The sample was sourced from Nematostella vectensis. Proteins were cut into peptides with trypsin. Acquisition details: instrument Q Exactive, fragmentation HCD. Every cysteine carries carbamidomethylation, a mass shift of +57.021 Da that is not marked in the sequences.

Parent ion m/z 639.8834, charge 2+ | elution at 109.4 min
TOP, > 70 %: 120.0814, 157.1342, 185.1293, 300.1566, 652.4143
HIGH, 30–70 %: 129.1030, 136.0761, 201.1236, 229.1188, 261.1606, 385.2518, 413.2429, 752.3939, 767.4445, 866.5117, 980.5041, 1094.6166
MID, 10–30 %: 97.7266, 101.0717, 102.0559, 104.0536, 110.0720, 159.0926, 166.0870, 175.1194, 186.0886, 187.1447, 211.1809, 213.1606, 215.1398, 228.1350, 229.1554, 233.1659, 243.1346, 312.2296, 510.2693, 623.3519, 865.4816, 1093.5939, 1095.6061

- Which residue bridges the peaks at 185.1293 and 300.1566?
  A difference of 115.0273 is observed; it matches aspartate (D), residue mass 115.0269.

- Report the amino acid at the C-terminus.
  Arginine, written R.

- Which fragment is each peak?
  175.1194 -> y1, 385.2518 -> y3, 652.4143 -> y6, 767.4445 -> y7, 866.5117 -> y8, 1094.6166 -> y10, 185.1293 -> b2, 300.1566 -> b3, 413.2429 -> b4, 157.1342 -> a2, 201.1236 -> internal LD-CO, 213.1606 -> internal IV, 229.1188 -> internal LD

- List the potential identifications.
  ALDIVDGPLPLR (prob. 0.90)

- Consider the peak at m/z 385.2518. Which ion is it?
  The annotation at m/z 385.2518 is y3, which stands for the last 3 residues (PLR), charge 1+.